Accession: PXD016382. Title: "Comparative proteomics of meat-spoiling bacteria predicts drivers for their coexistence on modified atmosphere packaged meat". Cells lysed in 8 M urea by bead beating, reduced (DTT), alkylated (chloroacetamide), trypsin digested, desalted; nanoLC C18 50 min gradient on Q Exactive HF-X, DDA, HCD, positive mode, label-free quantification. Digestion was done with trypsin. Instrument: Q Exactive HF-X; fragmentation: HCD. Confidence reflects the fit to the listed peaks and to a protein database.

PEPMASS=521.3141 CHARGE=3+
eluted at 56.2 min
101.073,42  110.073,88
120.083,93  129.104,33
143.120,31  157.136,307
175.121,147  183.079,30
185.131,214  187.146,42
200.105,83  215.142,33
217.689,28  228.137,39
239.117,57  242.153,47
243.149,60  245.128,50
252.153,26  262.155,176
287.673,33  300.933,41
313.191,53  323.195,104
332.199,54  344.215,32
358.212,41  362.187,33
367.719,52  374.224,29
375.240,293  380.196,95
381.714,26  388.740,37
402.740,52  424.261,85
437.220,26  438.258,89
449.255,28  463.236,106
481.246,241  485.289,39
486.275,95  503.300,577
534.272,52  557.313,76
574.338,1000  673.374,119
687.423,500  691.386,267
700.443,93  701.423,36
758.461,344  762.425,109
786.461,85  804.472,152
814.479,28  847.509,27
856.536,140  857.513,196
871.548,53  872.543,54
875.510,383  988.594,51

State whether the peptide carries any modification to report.
No reportable modification.

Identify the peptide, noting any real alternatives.
ELHTPILALAQLSR - 0.99

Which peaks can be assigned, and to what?
imm. Q 101.073
imm. H 110.073
internal LA-CO 157.136
y_1 175.121
internal LA 185.131
internal AQ 200.105
a_2 215.142
internal HT 239.117
internal QL 242.153
y_4-H2O^2 243.149
y_2-NH3 245.128
y_4^2 252.153
y_2 262.155
y_5^2 287.673
internal LAQ 313.191
y_6^2 344.215
y_3-NH3 358.212
b_3-H2O 362.187
y_3 375.240
b_3 380.196
b_7^2 402.740
b_8^2 438.258
internal LHTP 449.255
b_4-H2O 463.236
b_4 481.246
y_4-H2O 485.289
y_4-NH3 486.275
y_4 503.300
y_5-NH3 557.313
y_5 574.338
b_6-H2O 673.374
y_6 687.423
b_6 691.386
y_7 758.461
b_7-H2O 786.461
b_7 804.472
a_8 847.509
y_8 871.548
b_8 875.510
b_9 988.594

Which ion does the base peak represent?
The m/z 574.338 peak is y_5, meaning the last 5 residues (AQLSR), charge 1+.

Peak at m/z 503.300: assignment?
That peak, m/z 503.300, is y_4: the last 4 residues (QLSR), charge 1+.